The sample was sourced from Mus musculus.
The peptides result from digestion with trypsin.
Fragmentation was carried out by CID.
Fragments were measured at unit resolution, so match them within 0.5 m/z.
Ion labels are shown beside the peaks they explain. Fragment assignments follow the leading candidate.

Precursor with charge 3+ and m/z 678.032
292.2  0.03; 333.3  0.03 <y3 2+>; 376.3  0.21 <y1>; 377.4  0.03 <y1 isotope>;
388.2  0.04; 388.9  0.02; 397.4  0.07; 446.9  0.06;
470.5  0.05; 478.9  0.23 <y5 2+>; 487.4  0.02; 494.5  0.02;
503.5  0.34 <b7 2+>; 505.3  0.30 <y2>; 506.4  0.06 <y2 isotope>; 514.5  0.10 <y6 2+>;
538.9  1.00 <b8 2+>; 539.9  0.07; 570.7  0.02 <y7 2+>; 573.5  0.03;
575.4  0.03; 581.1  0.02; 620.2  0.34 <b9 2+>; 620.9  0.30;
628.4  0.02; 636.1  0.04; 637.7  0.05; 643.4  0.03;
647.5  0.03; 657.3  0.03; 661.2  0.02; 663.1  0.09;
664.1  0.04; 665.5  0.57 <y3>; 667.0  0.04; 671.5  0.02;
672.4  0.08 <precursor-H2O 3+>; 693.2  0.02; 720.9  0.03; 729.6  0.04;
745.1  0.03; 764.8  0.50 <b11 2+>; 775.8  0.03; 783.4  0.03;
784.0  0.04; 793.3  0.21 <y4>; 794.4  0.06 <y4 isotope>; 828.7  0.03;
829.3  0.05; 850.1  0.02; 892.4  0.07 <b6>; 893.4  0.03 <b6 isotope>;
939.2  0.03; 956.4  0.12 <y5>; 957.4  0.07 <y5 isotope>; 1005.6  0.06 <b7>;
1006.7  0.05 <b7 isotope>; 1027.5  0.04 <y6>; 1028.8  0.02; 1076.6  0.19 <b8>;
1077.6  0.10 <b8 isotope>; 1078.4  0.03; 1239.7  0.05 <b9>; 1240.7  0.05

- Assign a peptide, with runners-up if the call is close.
  [TMT6plex]-LTTAEFLAYQC[Carbamidomethyl]EK[TMT6plex] (confident)

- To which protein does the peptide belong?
  V-type proton ATPase subunit B, kidney isoform (Atp6v1b1, Q91YH6), residues 273 to 285; number of other genes with the same peptide: 1.